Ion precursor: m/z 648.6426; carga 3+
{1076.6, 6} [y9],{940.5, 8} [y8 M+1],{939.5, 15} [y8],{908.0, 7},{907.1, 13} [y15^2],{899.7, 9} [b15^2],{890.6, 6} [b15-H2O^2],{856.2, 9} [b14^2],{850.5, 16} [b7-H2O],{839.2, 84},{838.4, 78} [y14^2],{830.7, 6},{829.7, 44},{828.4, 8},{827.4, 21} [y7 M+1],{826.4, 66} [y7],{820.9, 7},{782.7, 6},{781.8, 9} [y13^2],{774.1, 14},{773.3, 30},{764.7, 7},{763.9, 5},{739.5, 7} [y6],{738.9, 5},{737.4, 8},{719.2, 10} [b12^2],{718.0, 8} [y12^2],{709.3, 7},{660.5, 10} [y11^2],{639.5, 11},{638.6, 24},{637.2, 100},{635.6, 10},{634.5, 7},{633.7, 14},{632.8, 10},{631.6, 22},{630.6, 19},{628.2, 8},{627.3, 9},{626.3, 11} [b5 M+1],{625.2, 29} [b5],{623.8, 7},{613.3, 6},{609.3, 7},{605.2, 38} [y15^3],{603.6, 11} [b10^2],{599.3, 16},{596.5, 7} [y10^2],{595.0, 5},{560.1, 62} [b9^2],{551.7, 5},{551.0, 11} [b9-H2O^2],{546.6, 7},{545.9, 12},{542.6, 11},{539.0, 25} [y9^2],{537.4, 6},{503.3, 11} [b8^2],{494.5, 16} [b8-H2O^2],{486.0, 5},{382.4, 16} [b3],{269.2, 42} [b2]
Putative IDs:
1. MHLQDKDHISTMC(+57.02)LSK: almost certain
Mods: carbamidomethylation on C13
Molecular formula: C80H134N24O26S3
Calculated monoisotopic mass: 1942.9063 Da
Precursor mass error: -0.2 ppm
Intensity explained: 51%
Cleavages seen: 13 of 15
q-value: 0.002
Species: Saccharomyces cerevisiae
Measured neutral mass: 1942.906 Da
Order not shown by the fragments: T11-M12, C13-L14

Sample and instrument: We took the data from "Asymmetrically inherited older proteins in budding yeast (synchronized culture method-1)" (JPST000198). The material is from Saccharomyces cerevisiae. Recorded for this sample: material: mother cells; treatment: alpha-factor synchronization; time: one cell cycle after G1 release; fraction: fraction 16. The protease used was trypsin. The instrument was LTQ Orbitrap. The fragment scans are low resolution (about ±0.5 m/z).